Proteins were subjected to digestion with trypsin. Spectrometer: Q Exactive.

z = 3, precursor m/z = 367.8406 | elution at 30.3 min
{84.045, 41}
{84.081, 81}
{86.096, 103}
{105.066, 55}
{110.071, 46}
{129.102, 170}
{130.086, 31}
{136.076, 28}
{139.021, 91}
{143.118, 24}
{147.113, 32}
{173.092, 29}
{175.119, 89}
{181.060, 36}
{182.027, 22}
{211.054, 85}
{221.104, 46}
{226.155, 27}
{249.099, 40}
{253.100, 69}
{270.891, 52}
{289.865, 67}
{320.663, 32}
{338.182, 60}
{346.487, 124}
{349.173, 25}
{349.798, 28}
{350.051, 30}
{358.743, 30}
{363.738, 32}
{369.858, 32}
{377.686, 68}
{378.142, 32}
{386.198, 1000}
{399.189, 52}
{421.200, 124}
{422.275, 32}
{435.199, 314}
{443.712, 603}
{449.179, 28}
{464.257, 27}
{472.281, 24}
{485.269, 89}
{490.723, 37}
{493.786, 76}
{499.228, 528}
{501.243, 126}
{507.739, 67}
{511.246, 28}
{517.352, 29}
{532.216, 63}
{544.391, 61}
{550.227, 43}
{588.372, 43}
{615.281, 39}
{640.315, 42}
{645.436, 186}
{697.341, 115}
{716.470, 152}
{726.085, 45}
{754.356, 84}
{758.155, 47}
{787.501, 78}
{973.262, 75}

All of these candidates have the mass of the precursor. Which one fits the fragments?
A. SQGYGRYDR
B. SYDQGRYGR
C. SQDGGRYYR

C, that is, SQDGGRYYR. Looking at matched b and y ions, we get 3 for A, 2 for B and 6 for C.

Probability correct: 99%
Fragment annotation: imm. Q-NH3 (84.045) | imm. Y (136.076) | y(1) (175.119) | y(4)-NH3 2+ (320.663) | y(2) (338.182) | y(5)-NH3 2+ (349.173) | y(6)-NH3 2+ (377.686) | y(6) 2+ (386.198) | y(7)-NH3 2+ (435.199) | y(7) 2+ (443.712) | y(8)-NH3 2+ (499.228) | y(3) (501.243) | y(8) 2+ (507.739) | y(4)-NH3 (640.315) | y(5)-NH3 (697.341) | y(6)-NH3 (754.356)